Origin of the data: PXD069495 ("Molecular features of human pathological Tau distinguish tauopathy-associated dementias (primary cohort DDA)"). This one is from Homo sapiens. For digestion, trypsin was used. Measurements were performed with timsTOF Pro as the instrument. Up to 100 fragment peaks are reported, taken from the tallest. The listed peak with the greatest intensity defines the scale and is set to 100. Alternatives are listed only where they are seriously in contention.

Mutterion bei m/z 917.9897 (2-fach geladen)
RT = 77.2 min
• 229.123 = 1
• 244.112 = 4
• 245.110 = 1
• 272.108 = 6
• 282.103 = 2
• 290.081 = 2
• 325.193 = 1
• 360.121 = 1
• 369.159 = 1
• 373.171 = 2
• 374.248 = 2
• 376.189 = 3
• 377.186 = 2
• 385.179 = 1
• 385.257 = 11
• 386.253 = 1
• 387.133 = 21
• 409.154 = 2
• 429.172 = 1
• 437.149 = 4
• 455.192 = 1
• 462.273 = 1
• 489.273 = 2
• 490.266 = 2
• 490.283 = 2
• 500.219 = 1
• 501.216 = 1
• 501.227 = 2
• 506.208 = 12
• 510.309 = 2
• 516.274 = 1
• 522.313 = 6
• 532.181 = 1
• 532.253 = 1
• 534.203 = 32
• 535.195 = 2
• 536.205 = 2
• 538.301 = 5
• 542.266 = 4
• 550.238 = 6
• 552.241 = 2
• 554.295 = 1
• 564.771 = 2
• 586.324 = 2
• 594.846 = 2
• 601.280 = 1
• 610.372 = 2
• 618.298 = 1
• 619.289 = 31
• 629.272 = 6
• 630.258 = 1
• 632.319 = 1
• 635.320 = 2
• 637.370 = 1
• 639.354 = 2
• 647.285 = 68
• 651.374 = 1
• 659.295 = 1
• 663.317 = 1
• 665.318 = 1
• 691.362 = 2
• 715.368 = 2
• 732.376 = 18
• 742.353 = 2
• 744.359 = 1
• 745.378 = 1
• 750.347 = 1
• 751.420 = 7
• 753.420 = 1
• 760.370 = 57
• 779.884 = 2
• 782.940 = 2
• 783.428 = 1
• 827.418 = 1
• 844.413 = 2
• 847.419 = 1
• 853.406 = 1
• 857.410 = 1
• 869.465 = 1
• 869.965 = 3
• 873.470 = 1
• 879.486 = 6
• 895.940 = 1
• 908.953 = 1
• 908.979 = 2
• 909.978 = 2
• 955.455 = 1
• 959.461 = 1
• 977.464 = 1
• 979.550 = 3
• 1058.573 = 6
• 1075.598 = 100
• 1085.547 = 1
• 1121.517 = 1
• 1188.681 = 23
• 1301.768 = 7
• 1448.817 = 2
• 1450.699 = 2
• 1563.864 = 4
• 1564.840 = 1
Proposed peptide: PC(pam)DFLIPVQTQHPIR
Estimated probability: 0.99
Other possibilities: n/a
Chemical formula: C83H131N23O22S; Explained intensity: 81%; Cleavages seen: 11 of 14; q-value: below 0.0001; Protein match: Glucose-6-phosphate isomerase (GPI, P06744); Location: 403-417; Taxon: Homo sapiens; Order not shown by the fragments: T10-Q11, P13-R15
Interpreted peaks: 385.257 y3, 522.313 y4, 751.420 y6, 879.486 y7, 1075.598 y9, 538.301 y9 2+, 1188.681 y10, 594.846 y10 2+, 1301.768 y11, 1448.817 y12, 1563.864 y13, 869.465 y14 2+, 272.108 b2, 387.133 b3, 534.203 b4, 647.285 b5, 760.370 b6, 857.410 b7, 1450.699 b12, 1058.573 y9-NH3, 586.324 y10-NH3 2+, 629.272 b5-H2O, 742.353 b6-H2O, 244.112 a2, 506.208 a4, 619.289 a5, 732.376 a6, 908.979 precursor-H2O 2+, 290.081 int(C(pam)D), 376.189 int(DFL), 437.149 int(C(pam)DF), 489.273 int(DFLI), 554.295 int(PVQTQ), 869.965 y14 2+ 13C